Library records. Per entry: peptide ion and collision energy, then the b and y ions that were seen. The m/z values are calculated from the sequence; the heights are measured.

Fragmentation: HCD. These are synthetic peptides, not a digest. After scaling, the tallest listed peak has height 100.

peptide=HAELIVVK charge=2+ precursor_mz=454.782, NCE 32
147.113,61 [y1+]
209.103,43 [b2+]
246.181,40 [y2+]
282.661,3 [b5++]
332.195,1 [b6++]
338.146,20 [b3+]
345.250,13 [y3+]
451.230,63 [b4+]
458.334,3 [y4+]
564.314,100 [b5+]
571.418,5 [y5+]
663.382,63 [b6+]
700.460,13 [y6+]
762.451,6 [b7+]
771.497,23 [y7+]

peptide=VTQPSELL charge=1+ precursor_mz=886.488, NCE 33
132.102,6 [y1+]
201.123,4 [b2+]
245.186,12 [y2+]
329.182,7 [b3+]
374.229,5 [y3+]
426.235,3 [b4+]
461.261,4 [y4+]
513.267,4 [b5+]
558.313,100 [y5+]
642.309,9 [b6+]
686.372,5 [y6+]
755.393,6 [b7+]

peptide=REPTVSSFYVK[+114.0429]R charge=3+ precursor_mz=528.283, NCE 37
175.119,23 [y1+]
242.629,3 [b4++]
286.151,12 [b2+]
292.164,1 [b5++]
335.680,2 [b6++]
340.198,4 [y4++]
383.204,4 [b3+]
413.732,2 [y5++]
417.257,29 [y2+]
484.251,61 [b4+]
516.325,64 [y3+]
583.320,33 [b5+]
670.352,15 [b6+]
679.389,100 [y4+]
757.384,34 [b7+]
826.457,32 [y5+]
904.452,15 [b8+]
913.489,24 [y6+]
1000.521,21 [y7+]
1067.516,2 [b9+]

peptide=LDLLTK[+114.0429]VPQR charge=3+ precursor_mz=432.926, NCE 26
175.119,5 [y1+]
200.619,12 [y3++]
229.118,17 [b2+]
303.178,3 [y2+]
342.202,17 [b3+]
371.222,4 [y5++]
399.740,2 [b6++]
400.230,100 [y3+]
421.746,13 [y6++]
455.286,4 [b4+]
478.288,8 [y7++]
499.299,17 [y4+]
534.830,5 [y8++]
556.334,6 [b5+]
592.343,5 [y9++]
741.437,6 [y5+]
798.472,7 [b6+]
842.484,9 [y6+]
897.540,1 [b7+]
955.568,2 [y7+]

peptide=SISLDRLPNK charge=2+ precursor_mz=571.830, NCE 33
147.113,12 [y1+]
201.123,24 [b2+]
261.156,5 [y2+]
288.155,7 [b3+]
358.208,12 [y3+]
471.772,15 [y8++]
528.314,5 [y9++]
627.394,12 [y5+]
672.367,13 [b6+]
742.421,17 [y6+]
785.452,11 [b7+]
855.505,16 [y7+]
942.537,100 [y8+]
996.547,7 [b9+]

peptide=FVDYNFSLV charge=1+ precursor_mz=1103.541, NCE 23
362.171,17 [b3+]
465.271,6 [y4+]
525.234,9 [b4+]
579.314,20 [y5+]
639.277,60 [b5+]
742.377,10 [y6+]
786.346,100 [b6+]
857.404,9 [y7+]
873.378,53 [b7+]
986.462,91 [b8+]

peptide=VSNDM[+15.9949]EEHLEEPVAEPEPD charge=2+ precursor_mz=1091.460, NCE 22
231.098,100 [y2+]
360.140,2 [y3+]
457.193,99 [y4+]
586.235,19 [y5+]
657.273,10 [y6+]
665.267,2 [b11++]
713.793,2 [b12++]
763.327,3 [b13++]
798.846,5 [b14++]
853.394,23 [y8+]
863.367,19 [b15++]
911.894,4 [b16++]
958.357,2 [b8+]
976.415,24 [b17++]
982.436,5 [y9+]
1024.941,1 [b18++]
1071.441,3 [b9+]
1200.484,9 [b10+]
1329.526,27 [b11+]
1525.647,14 [b13+]
1596.685,14 [b14+]
1725.727,40 [b15+]
1951.823,7 [b17+]

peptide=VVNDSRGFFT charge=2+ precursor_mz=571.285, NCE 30
120.066,12 [y1+]
199.144,29 [b2+]
267.134,10 [y2+]
313.187,3 [b3+]
438.222,2 [b8++]
627.325,2 [y5+]
671.347,2 [b6+]
714.357,23 [y6+]
728.369,1 [b7+]
829.384,13 [y7+]
875.437,17 [b8+]
943.427,100 [y8+]
1022.505,8 [b9+]
1042.495,13 [y9+]